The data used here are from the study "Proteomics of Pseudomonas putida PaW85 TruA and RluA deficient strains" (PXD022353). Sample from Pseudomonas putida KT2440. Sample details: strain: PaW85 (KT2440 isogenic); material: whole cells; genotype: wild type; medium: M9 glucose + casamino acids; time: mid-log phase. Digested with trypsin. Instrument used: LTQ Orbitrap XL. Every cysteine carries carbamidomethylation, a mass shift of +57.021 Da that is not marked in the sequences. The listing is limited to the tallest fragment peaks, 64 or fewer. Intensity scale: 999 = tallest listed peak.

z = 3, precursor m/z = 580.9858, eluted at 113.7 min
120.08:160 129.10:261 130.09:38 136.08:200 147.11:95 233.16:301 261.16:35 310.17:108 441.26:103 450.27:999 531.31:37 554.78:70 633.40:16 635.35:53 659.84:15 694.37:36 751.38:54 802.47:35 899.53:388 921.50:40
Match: LRNFYGKDNPLIYK (0.99)
PTMs: none
Bonds covered: 7 of 13
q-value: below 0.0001
Organism: Pseudomonas putida
Stretches of unproven order: L1-F4, K7-N9, P10-L11
Ions assigned: 129.10 [y_1-H2O], 136.08 [immonium Y], 120.08 [immonium F], 310.17 [y_2], 147.11 [y_1], 554.78 [b_9++], 751.38 [b_6], 130.09 [y_1-NH3], 531.31 [b_4], 694.37 [b_5], 633.40 [y_5], 659.84 [b_11++]